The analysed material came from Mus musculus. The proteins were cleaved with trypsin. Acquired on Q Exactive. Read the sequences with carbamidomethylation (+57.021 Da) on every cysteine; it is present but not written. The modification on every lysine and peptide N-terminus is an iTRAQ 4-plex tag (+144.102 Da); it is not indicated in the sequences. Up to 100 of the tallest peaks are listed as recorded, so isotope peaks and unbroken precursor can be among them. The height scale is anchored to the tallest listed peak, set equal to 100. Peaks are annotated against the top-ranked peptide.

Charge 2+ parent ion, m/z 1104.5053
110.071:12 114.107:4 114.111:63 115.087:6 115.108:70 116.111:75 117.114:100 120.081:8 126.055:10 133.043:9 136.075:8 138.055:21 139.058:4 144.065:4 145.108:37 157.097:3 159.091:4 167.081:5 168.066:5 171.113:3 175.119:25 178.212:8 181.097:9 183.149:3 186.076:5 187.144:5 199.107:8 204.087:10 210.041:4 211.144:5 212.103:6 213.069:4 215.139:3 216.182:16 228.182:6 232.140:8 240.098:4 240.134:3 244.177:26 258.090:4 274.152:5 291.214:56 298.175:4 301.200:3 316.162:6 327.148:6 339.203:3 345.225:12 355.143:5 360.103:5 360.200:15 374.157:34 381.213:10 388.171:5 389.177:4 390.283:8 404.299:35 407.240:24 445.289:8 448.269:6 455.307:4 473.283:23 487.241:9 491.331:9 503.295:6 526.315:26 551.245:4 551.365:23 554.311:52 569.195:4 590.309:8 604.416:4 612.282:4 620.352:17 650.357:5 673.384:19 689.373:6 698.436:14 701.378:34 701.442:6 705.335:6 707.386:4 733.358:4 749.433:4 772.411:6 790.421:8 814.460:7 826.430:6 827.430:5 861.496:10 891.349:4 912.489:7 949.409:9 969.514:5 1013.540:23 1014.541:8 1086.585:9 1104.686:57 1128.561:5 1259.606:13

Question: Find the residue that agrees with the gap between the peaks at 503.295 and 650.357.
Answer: Gap of 147.062 observed, consistent with residue mass 147.068 for phenylalanine (F).

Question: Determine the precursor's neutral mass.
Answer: First m/z − 1.00728, then × 2: 2206.996 Da.

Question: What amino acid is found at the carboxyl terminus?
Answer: Arginine, i.e. R.

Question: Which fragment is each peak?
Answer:
175.119,y1
503.295,y5
650.357,y6
749.433,y7
912.489,y8
1013.540,y9
1128.561,y10
1259.606,y11
244.177,b1
345.225,b2
590.309,b4
705.335,b5
949.409,b7
316.162,y3-NH3
216.182,a1
448.269,a3
360.103,int. DED
120.081,imm F
136.075,imm Y
145.108,whole tag
114.107,reporter ion
114.111,reporter ion
115.108,reporter ion
116.111,reporter ion
117.114,reporter ion
1014.541,y9 13C

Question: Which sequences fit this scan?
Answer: VTMNDEDMDTYVFAVGTR, 0.99

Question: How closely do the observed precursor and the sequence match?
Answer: The expected m/z is 1104.5071, making the error -1.6 ppm.

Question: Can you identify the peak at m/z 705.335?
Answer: m/z 705.335 represents b5, namely the first 5 residues (VTMND), charge 1+.